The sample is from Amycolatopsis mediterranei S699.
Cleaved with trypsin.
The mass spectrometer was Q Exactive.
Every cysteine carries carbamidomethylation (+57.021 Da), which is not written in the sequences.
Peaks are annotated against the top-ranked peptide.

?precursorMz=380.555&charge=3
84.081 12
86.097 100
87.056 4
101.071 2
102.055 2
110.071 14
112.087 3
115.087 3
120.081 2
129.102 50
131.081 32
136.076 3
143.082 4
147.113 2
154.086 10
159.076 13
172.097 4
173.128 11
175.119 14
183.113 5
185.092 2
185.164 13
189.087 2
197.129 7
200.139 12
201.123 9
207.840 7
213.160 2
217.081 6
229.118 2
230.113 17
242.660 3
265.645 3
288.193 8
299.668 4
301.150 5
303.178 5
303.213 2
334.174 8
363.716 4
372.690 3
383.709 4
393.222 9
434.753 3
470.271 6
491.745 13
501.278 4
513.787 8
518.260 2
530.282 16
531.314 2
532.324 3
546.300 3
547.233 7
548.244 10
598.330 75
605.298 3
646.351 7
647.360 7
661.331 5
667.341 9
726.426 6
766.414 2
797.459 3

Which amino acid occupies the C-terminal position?
Arginine [R].

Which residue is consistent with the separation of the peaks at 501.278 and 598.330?
gap=97.052; residue=proline (P); residue mass=97.053

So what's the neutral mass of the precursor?
M = (m/z − 1.00728) × 3 = 1138.643 Da.

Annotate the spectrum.
m/z 175.119: y1
m/z 501.278: y5
m/z 598.330: y6
m/z 299.668: y6++
m/z 726.426: y7
m/z 363.716: y7++
m/z 434.753: y9++
m/z 470.271: y10++
m/z 513.787: y11++
m/z 201.123: b2
m/z 797.459: b9
m/z 183.113: b2-H2O
m/z 173.128: a2
m/z 115.087: int(AA-CO)
m/z 143.082: int(AA)
m/z 200.139: int(AK)
m/z 230.113: int(SAA)
m/z 301.150: int(SAAA)
m/z 84.081: K-NH3 immonium
m/z 86.097: L/I immonium
m/z 112.087: R-NH3 immonium

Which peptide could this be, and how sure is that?
ISAAAKPGTPAR
Confidence: firm
Probable co-eluting peptide: SASEVHHAFR/3 at m/z 380.86, with b2 159.076, y3 393.222, y4 530.282, y5 667.341, y6 766.414